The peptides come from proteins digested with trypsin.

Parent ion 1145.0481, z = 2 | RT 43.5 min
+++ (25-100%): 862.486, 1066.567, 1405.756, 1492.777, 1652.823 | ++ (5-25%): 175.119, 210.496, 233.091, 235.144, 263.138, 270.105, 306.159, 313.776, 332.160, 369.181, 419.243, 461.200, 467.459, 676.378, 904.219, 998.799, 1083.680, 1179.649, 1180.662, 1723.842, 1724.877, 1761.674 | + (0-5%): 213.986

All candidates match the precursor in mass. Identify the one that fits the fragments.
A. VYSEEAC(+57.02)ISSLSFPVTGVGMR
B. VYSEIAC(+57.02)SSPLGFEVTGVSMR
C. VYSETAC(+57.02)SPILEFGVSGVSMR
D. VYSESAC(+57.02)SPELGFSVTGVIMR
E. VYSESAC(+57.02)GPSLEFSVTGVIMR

D

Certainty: secure
Labelled peaks: 175.119 = y1+ | 235.144 = a2+ | 263.138 = b2+ | 306.159 = y2+ | 332.160 = b3-H2O+ | 419.243 = y3+ | 461.200 = b4-H2O+ | 676.378 = y6+ | 862.486 = y8+ | 1066.567 = y10+ | 1179.649 = y11+ | 1180.662 = y11+ M+1 | 1405.756 = y13+ | 1492.777 = y14+ | 1652.823 = y15+ | 1723.842 = y16+